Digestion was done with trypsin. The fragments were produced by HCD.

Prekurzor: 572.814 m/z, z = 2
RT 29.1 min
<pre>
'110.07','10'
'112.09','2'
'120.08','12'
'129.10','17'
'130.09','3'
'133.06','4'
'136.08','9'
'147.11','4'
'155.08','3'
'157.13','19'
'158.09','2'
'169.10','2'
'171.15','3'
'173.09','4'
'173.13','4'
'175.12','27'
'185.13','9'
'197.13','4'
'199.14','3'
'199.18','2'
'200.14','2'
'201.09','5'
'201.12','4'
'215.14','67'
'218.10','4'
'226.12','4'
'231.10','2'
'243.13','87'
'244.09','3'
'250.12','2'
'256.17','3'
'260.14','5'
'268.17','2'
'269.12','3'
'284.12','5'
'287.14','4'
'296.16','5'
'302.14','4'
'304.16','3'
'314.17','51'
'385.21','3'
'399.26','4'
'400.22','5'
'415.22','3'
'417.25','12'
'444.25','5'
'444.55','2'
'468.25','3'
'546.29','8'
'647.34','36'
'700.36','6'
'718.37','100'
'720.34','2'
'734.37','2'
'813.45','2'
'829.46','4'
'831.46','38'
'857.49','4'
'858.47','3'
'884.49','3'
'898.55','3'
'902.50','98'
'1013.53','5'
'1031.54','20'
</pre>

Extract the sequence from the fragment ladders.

The precursor m/z of 572.814 at charge 2+ translates to a neutral mass of 1143.613 Da.

The y ladder begins at 19.018 (water plus a proton) and is read from the C-terminus:
y1 175.12: +156.10 = R
y2 304.16: +129.04 = E
y3 417.25: +113.09 = L/I
y4 546.29: +129.04 = E
y5 647.34: +101.05 = T
y6 718.37: +71.03 = A
y7 831.46: +113.09 = L/I
y8 902.50: +71.04 = A
y9 1031.54: +129.04 = E
Between the last y ion and the whole peptide (MH+): 113.08 = L/I

b-ion ladder, read starting at the N-terminus, from a single proton (1.007):
b2 243.13: +242.12 = a mass that would fit E + L/I, or K + N
b3 314.17: +71.04 = A

The matching sequence is LEAIATEIER, which has a calculated mass of 1143.614 Da. The mass differences alone cannot distinguish L from I.

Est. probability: 99%
Fragment annotation: 112.09 immonium R-17; 155.08 internal AT-18; 157.13 internal AI-28; 158.09 y1-17; 173.09 internal AT; 175.12 y1; 185.13 internal AI; 201.09 internal EA; 215.14 a2; 231.10 internal TE; 243.13 b2; 256.17 internal AIA; 284.12 internal ATE-18; 287.14 y2-17; 296.16 b3-18; 302.14 internal ATE; 304.16 y2; 314.17 b3; 385.21 internal EAIA; 400.22 y3-17; 415.22 internal IATE; 417.25 y3; 546.29 y4; 647.34 y5; 700.36 y6-18; 718.37 y6; 813.45 y7-18; 831.46 y7; 884.49 y8-18; 902.50 y8; 1013.53 y9-18; 1031.54 y9